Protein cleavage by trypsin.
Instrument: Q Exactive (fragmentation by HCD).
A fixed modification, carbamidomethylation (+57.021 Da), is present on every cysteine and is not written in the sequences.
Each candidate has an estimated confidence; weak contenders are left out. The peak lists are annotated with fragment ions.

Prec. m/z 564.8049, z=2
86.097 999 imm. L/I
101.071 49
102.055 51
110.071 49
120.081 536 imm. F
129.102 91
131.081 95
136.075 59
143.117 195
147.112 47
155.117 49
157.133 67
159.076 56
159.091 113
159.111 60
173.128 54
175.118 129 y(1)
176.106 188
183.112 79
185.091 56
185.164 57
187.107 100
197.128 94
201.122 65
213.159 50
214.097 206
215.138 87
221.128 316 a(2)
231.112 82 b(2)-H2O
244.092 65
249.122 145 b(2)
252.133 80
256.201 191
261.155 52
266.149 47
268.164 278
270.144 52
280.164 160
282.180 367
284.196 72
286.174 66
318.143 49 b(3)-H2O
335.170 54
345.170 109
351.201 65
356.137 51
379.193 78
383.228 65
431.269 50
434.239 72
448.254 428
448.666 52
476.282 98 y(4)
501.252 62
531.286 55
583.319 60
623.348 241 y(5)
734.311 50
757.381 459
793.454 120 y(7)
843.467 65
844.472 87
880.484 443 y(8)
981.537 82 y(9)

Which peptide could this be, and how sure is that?
* FTSGLFTSLR, 0.99

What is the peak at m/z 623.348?
m/z 623.348 is due to y(5), that is, the last 5 residues (FTSLR), charge 1+.

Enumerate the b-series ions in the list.
b2.

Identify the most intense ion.
m/z 86.097 represents imm. L/I, namely the immonium ion of leucine or isoleucine.